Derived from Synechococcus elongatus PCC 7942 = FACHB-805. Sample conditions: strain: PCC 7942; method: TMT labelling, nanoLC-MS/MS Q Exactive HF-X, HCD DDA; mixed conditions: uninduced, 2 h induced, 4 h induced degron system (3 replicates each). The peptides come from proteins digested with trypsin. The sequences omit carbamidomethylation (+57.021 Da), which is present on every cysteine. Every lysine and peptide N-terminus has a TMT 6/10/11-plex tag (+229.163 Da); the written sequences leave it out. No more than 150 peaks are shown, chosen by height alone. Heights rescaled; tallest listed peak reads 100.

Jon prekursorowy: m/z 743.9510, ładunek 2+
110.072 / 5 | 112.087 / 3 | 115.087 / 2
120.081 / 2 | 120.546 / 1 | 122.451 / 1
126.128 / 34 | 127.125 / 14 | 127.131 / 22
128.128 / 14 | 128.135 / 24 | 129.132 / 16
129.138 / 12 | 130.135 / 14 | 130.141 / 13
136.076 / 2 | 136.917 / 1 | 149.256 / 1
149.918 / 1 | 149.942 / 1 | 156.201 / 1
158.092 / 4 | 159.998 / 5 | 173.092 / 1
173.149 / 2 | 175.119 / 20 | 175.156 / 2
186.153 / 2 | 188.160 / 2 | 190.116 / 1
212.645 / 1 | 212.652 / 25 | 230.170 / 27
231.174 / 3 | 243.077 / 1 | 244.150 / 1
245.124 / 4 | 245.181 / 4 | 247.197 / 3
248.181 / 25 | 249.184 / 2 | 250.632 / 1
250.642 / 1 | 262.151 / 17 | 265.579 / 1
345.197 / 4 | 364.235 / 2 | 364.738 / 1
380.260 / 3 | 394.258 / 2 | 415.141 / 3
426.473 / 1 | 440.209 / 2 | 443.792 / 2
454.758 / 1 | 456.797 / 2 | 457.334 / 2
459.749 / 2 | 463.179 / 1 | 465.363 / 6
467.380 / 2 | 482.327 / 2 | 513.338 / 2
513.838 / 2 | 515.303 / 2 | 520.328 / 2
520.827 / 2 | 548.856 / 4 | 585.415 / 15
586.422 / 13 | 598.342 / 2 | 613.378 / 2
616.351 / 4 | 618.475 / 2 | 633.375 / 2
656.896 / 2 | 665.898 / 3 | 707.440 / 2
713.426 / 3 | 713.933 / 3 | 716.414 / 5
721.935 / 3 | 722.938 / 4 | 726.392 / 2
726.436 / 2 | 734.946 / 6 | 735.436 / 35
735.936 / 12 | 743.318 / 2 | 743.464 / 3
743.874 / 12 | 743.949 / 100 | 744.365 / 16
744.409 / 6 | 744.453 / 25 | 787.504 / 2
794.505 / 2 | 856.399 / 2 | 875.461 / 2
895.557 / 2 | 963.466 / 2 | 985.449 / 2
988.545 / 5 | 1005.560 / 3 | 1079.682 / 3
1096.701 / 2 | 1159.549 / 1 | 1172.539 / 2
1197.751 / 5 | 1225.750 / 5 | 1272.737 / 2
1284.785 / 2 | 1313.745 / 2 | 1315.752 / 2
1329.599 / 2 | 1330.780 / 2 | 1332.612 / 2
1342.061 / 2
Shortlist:
* LRIAQTIAESR | 0.99
Molecular formula: C61[13C]4H116N19[15N]O19 | Calculated mass: 1485.8830 Da | Error: +3.0 ppm | Intensity explained: 63% | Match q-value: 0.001
Peaks accounted for:
112.087	imm R-NH3
126.128	reporter ion
127.125	reporter ion
127.131	reporter ion
128.128	reporter ion
128.135	reporter ion
129.132	reporter ion
129.138	reporter ion
130.135	reporter ion
130.141	reporter ion
158.092	y1-NH3
175.119	y1
230.170	cleaved tag
231.174	cleaved tag 13C
245.124	y2-NH3
262.151	y2
456.797	b6(2+)
482.327	b2-NH3
513.338	b7(2+)
513.838	b7(2+) 13C
548.856	b8(2+)
613.378	b9(2+)
656.896	b10(2+)
734.946	parent-H2O(2+)
735.436	parent-NH3(2+)
735.936	parent-NH3(2+) 13C
743.949	parent(2+)
744.453	parent(2+) 13C
794.505	b5-NH3
875.461	y8
895.557	b6-NH3
988.545	y9
1079.682	b8-NH3
1096.701	b8
1197.751	a9
1225.750	b9